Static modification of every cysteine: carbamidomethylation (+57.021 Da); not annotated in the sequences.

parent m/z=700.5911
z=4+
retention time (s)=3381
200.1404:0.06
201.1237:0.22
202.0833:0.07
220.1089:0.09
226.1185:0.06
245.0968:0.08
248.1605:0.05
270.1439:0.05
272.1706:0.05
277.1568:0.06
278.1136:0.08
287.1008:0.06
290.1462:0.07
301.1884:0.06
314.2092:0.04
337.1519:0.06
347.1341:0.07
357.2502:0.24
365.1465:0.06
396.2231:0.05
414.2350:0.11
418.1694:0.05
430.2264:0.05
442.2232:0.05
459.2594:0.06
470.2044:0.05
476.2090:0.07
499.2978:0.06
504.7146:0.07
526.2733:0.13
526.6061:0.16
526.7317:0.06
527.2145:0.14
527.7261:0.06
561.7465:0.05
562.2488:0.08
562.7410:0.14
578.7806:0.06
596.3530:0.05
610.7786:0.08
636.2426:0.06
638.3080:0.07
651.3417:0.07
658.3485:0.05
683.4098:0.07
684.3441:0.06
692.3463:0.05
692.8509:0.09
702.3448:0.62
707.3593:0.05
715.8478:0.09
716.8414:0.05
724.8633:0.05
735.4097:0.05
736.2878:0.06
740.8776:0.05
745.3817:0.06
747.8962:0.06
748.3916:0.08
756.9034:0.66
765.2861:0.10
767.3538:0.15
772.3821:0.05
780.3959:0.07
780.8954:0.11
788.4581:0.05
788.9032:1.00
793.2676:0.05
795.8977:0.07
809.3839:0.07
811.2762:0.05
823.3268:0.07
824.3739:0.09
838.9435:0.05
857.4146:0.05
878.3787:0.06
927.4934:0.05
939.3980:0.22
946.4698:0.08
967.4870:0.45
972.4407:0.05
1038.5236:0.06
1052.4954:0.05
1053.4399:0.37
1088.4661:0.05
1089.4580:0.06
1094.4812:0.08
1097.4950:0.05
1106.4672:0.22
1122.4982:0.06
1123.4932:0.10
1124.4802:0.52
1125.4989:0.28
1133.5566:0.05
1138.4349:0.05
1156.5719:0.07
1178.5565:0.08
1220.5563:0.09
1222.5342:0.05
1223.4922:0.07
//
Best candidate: SLLSNVEGDNAVPM(ox)QHNNRPTQPLK + an aluminium ion in place of three protons (+23.958 Da) (site open)
Estimated confidence: 0.35
Observed mass: 2798.335 Da
Fragment annotation:
201.1237: b2
287.1008: int(GDN)
314.2092: b3
357.2502: y3
414.2350: int(LSNV)
526.2733: y13³⁺
526.6061: y13³⁺ M+1
658.3485: y11-NH3²⁺
683.4098: y6
756.9034: y13-CH4SO²⁺
767.3538: b7
780.3959: y13-NH3²⁺
780.8954: y13-NH3²⁺ M+1
788.9032: y13²⁺
824.3739: b8
939.3980: b9
1053.4399: b10
1106.4672: b11-H2O
1124.4802: b11

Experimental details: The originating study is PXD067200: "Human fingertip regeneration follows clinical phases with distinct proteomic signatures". The sample was prepared from Homo sapiens. Recorded for this sample: material: wound fluid; clinical group: fingertip amputation wound; treatment: silicone finger cap. Enzyme used for proteolysis: trypsin. Instrument: Q Exactive HF.